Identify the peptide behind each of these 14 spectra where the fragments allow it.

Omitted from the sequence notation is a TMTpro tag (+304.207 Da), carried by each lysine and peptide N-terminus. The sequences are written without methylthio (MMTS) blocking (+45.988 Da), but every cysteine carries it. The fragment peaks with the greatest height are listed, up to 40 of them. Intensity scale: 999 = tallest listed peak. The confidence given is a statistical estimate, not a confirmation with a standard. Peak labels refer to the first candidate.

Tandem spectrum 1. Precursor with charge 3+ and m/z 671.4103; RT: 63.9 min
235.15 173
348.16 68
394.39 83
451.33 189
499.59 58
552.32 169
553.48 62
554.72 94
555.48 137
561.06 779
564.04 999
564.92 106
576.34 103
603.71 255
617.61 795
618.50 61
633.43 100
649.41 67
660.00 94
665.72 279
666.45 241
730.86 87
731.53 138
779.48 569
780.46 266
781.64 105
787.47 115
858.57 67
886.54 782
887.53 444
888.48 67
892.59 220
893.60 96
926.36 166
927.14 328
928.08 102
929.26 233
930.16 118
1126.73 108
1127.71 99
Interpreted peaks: 564.04 -> y7++; 617.61 -> b10++; 886.54 -> b7; 561.06 -> b9++; 779.48 -> y4; 887.53 -> b7 isotope; 665.72 -> precursor-H2O+++; 780.46 -> y4 isotope; 666.45 -> y3; 892.59 -> y5; 451.33 -> y1; 552.32 -> y2; 787.47 -> b6; 1126.73 -> y7; 576.34 -> b3; 633.43 -> b4; 893.60 -> y5 isotope; 730.86 -> b12++; 394.39 -> b6++; 649.41 -> y3-NH3; 858.57 -> a7; 553.48 -> y2 isotope
Sequence: SALGPGVPHIINTK
How sure: 0.99

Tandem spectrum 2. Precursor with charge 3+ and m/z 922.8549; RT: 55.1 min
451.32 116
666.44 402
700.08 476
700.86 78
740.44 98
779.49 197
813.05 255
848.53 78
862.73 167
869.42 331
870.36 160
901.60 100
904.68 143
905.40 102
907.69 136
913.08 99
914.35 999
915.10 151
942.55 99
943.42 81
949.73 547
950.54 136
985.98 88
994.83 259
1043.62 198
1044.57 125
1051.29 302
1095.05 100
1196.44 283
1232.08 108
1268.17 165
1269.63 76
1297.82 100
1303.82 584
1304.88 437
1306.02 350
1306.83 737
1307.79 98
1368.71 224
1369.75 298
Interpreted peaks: 949.73 -> y11++; 700.08 -> b7++; 666.44 -> y3; 869.42 -> b5; 1051.29 -> b13++; 1196.44 -> y15++; 994.83 -> b12++; 813.05 -> b9++; 1368.71 -> y9; 1043.62 -> y6; 779.49 -> y4; 862.73 -> b10++; 870.36 -> b5 isotope; 1044.57 -> y6 isotope; 451.32 -> y1; 1095.05 -> b14++; 913.08 -> b11++; 942.55 -> y5; 740.44 -> b4; 985.98 -> b12-NH3++ or b12-H2O++
Sequence: ASYNEPKPEVTYISQK
How sure: 0.99

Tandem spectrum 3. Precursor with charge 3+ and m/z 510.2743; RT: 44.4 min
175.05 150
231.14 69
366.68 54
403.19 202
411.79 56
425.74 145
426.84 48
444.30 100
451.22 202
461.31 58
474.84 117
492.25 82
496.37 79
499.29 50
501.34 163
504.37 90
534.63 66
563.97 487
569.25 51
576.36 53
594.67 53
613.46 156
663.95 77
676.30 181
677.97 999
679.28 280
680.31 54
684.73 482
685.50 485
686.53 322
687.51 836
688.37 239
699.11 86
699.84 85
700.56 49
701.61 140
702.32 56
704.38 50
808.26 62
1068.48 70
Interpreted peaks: 677.97 -> b8++; 563.97 -> b6++; 679.28 -> y5; 403.19 -> y3; 613.46 -> b7++; 175.05 -> y1; 425.74 -> b4++; 504.37 -> precursor-H2O+++; 1068.48 -> y8; 231.14 -> b1++; 534.63 -> y8++; 808.26 -> y6; 461.31 -> b1; 680.31 -> y5 isotope; 704.38 -> b3-NH3; 499.29 -> b5++
Sequence: RPYEFEVER
How sure: 0.99

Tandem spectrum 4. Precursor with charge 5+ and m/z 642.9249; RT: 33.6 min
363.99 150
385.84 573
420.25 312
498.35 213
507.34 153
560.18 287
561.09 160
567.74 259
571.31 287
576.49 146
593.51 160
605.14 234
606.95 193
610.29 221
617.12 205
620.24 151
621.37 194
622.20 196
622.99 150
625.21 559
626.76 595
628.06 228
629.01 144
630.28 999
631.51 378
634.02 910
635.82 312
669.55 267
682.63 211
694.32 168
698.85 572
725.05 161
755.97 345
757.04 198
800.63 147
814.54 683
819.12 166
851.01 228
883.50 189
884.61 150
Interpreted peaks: 814.54 -> b21+++; 385.84 -> y7++; 755.97 -> b12++; 420.25 -> b1; 571.31 -> y11++; 669.55 -> y6; 851.01 -> y16++ or y24+++; 800.63 -> y15++
Sequence: DSPGRPVPVATETSSM(ox)HGANETPSGRPR
How sure: 0.90

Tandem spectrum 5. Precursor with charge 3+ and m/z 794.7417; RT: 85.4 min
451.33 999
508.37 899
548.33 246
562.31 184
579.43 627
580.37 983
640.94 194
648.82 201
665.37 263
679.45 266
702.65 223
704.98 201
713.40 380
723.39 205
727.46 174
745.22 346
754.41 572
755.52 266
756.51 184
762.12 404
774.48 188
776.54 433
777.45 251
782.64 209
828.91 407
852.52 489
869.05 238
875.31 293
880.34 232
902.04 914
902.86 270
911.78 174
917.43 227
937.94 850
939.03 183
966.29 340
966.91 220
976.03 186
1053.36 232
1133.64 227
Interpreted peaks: 451.33 -> y1; 580.37 -> y2; 902.04 -> b13++; 852.52 -> b12++; 713.40 -> b10++; 966.29 -> b14++; 679.45 -> y3; 917.43 -> b6; 1133.64 -> b8; 648.82 -> b9++; 562.31 -> y2-H2O
Sequence: VTLLDASEYECEVEK
How sure: 0.90

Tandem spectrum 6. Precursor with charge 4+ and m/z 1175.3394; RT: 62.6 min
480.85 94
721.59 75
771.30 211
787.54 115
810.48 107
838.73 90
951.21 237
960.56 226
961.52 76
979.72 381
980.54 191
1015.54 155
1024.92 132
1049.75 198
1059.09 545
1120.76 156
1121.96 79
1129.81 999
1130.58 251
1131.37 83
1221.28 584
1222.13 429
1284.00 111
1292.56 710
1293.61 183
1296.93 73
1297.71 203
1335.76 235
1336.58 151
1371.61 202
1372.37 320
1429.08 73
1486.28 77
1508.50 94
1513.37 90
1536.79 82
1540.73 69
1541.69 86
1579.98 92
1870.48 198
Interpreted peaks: 1129.81 -> y15++; 1292.56 -> y18++; 1221.28 -> b21++; 979.72 -> b16++; 1335.76 -> y19++; 960.56 -> b6; 771.30 -> b12++; 1297.71 -> b9; 1371.61 -> y20++; 1049.75 -> b18-H2O++; 1024.92 -> y23+++ or y13++; 787.54 -> y9++; 810.48 -> y5; 480.85 -> b6++; 1579.98 -> y24++; 961.52 -> b6 isotope; 721.59 -> b11++; 1296.93 -> b31+++; 1429.08 -> y21++; 1540.73 -> b12
Sequence: RGDVIDYSSSGVSTNDASPLDPITEEDEKSDQSGSK
How sure: 0.90

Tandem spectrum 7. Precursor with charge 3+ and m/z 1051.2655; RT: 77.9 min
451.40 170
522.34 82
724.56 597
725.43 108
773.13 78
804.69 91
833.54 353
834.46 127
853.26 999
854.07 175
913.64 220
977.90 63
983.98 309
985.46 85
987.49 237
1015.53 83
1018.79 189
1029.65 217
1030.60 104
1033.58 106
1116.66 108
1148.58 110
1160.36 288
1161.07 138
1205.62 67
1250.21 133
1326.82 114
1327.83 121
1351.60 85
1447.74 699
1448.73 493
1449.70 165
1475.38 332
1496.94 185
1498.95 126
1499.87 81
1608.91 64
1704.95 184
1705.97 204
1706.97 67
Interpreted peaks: 853.26 -> y14++; 1447.74 -> b7; 724.56 -> b7++; 1448.73 -> b7 isotope; 833.54 -> y5; 1160.36 -> b16++; 987.49 -> a6; 913.64 -> b11++; 1029.65 -> y7; 1705.97 -> y14 isotope; 1018.79 -> b13++; 1704.95 -> y14; 451.40 -> y1; 834.46 -> y5 isotope; 1326.82 -> y10; 1116.66 -> y8; 1030.60 -> y7 isotope; 804.69 -> y13++; 1015.53 -> b6; 773.13 -> b8++
Sequence: QQSFCAKPPPSPLSPVPSVVK
How sure: 0.90

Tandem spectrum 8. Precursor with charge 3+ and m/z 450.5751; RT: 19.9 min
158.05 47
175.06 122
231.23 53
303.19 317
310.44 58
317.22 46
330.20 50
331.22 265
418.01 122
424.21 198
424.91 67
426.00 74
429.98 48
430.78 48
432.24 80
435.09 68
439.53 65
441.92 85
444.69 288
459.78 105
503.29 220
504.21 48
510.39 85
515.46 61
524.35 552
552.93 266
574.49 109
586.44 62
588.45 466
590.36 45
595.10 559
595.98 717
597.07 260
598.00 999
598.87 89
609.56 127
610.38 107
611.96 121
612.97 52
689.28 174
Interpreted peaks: 524.35 -> b7++; 588.45 -> b9++; 303.19 -> y3; 444.69 -> precursor-H2O+++; 552.93 -> b8++; 331.22 -> b3++; 503.29 -> y5; 424.21 -> b5++; 689.28 -> y7; 175.06 -> y1; 459.78 -> b6++; 432.24 -> y4; 231.23 -> b1++; 504.21 -> y5 isotope; 158.05 -> y1-NH3
Sequence: RAEGEAEGAR
How sure: 0.99

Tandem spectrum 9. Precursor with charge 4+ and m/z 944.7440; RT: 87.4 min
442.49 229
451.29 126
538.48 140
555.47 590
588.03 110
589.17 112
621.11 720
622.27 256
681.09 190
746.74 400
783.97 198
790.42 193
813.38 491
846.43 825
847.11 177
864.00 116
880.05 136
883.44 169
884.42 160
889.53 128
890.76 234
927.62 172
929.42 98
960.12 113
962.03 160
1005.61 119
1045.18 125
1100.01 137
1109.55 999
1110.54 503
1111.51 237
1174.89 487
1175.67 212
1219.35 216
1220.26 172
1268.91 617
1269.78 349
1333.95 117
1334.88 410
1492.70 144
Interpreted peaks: 1109.55 -> y7; 621.11 -> y8++; 1268.91 -> b22++; 555.47 -> y7++; 1110.54 -> y7 isotope; 1174.89 -> b20-H2O++; 442.49 -> y5++; 1219.35 -> b21++; 927.62 -> y14++; 883.44 -> y5; 962.03 -> b16++ or y15-H2O++; 1492.70 -> y11-NH3; 1100.01 -> y17++; 451.29 -> y1
Sequence: TAELSVVSTSVISEQSEQSVAVMPEPSM(ox)TK
How sure: 0.60

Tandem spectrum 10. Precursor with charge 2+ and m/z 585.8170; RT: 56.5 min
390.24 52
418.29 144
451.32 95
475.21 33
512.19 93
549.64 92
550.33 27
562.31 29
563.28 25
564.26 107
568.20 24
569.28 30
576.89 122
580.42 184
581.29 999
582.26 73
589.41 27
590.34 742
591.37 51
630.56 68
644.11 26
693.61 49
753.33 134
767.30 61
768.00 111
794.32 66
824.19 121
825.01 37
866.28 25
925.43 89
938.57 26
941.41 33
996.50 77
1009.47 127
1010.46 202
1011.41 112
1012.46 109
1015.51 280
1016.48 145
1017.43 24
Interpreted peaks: 581.29 -> y5; 590.34 -> b3; 418.29 -> b1; 753.33 -> y7; 576.89 -> precursor-H2O++; 564.26 -> y5-NH3; 925.43 -> b6; 996.50 -> b7; 582.26 -> y5 isotope; 794.32 -> b5; 390.24 -> a1; 591.37 -> b3 isotope; 475.21 -> b2; 562.31 -> a3
Sequence: IGDFGMAR
How sure: 0.99

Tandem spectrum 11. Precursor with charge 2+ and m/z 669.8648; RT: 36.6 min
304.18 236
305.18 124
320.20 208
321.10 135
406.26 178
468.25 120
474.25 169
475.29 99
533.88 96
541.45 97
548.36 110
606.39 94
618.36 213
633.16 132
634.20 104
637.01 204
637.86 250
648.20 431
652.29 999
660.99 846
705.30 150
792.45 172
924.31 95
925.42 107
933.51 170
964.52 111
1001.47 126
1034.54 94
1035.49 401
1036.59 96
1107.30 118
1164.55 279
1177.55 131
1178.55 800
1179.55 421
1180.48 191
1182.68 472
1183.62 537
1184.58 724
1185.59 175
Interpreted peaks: 660.99 -> precursor-H2O++; 1035.49 -> b8; 1164.55 -> b9; 304.18 -> y2; 618.36 -> b3; 406.26 -> b1; 792.45 -> b5; 933.51 -> y9; 705.30 -> b4; 634.20 -> y6; 1036.59 -> b8 isotope
Sequence: TVISSGGEER
How sure: 0.99

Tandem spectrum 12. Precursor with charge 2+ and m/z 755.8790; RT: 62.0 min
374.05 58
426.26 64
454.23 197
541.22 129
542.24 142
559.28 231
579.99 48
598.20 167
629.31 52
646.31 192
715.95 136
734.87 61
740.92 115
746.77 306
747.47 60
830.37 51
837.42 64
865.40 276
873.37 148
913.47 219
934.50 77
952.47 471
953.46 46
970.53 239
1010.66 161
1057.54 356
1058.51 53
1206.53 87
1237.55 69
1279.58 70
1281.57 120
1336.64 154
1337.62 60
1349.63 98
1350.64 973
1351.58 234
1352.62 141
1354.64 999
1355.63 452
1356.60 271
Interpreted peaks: 952.47 -> b7; 1057.54 -> y11; 746.77 -> precursor-H2O++; 865.40 -> b6; 970.53 -> y10; 559.28 -> y5; 913.47 -> y9; 454.23 -> b1; 646.31 -> y6; 598.20 -> b3; 1336.64 -> b11; 542.24 -> y5-NH3; 541.22 -> b2; 934.50 -> b7-H2O; 1237.55 -> b10; 837.42 -> a6; 426.26 -> a1; 1337.62 -> b11 isotope; 1058.51 -> y11 isotope; 629.31 -> y6-NH3
Sequence: CSGPGLSPGMVR
How sure: 0.99

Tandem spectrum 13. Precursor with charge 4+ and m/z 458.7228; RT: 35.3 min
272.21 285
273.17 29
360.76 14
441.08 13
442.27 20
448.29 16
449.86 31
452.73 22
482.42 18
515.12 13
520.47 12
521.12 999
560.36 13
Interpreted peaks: 521.12 -> b9+++; 272.21 -> y2; 442.27 -> b1
Sequence: HYDQDYYRDPR
How sure: 0.90

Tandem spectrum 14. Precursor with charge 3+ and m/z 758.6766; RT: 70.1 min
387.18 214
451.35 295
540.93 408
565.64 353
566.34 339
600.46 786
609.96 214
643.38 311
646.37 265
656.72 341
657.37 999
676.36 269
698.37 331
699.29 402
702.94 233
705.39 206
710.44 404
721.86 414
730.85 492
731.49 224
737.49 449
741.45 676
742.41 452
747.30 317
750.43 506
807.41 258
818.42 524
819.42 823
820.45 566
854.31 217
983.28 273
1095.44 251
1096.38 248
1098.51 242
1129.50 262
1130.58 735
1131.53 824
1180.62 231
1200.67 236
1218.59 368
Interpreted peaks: 676.36 -> b3; 807.41 -> b4; 1095.44 -> y8; 854.31 -> y6
Sequence: EELMSEGVIQYDDHCR
How sure: 0.90

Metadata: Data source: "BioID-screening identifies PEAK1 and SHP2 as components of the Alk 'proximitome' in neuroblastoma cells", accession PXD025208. Sample origin: Homo sapiens. The study used BioID proximity labelling to identify proteins near the receptor tyrosine kinase ALK in neuroblastoma cells. Cells expressing inducible ALK-BirA* fusions were stimulated with ALKAL ligands with or without the ALK inhibitor lorlatinib. Biotinylated proteins were pulled down and quantified by TMT multiplexing. Experimental condition: strain: neuroblastoma cell line expressing inducible ALK-BirA*; material: cells; extract: streptavidin pull-down of biotinylated proteins. Protein cleavage by trypsin. These are CID spectra acquired on Orbitrap Fusion Lumos. The fragment scans are low resolution (about ±0.5 m/z).